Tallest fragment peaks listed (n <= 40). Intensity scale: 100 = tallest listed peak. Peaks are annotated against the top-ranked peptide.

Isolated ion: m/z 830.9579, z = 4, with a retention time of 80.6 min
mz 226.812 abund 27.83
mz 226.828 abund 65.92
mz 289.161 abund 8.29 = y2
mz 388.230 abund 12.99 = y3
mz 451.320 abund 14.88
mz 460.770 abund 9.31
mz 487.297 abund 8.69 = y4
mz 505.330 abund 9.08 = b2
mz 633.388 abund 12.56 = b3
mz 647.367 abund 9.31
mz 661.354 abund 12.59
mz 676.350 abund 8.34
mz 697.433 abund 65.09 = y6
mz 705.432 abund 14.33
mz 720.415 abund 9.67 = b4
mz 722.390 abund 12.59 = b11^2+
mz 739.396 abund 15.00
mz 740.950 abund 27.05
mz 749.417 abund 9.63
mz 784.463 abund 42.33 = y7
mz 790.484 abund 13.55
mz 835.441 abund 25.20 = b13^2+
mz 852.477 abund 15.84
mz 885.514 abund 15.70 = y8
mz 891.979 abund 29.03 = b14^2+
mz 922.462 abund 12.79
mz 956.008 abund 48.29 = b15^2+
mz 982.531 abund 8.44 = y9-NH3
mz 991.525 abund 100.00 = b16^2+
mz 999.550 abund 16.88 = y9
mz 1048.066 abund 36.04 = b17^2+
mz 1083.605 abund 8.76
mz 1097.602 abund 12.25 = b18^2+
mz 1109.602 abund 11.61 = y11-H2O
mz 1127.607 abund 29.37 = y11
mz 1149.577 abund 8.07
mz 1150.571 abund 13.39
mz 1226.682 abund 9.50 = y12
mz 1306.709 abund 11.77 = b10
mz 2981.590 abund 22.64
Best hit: (+304.21)-SLQSVTVTDAHPEIQALVGANTSPLVVNR
Certainty: confident
Modifications: a TMTpro tag on the N-terminus
Molecular formula: C138[13C]7H243N39[15N]2O47
Monoisotopic mass: 3319.8061 Da
Mass error: -1.1 ppm
Bond coverage: 18 of 28
Protein: Aerobactin siderophore biosynthesis protein iucB (iucB, Q6MMQ1)
Residues: 71-99
Species: Bdellovibrio bacteriovorus
Measured neutral mass: 3319.802 Da

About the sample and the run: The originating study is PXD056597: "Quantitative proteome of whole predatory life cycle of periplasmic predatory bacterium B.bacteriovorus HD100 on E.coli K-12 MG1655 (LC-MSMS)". The sample was taken from Bdellovibrio bacteriovorus HD100. Conditions of this sample: strain: HD100 and K-12 MG1655; material: cell pellet; genotype: wild type; medium: Ca/HEPES buffer. Proteins were cut into peptides with trypsin. The data come from Orbitrap Fusion Lumos.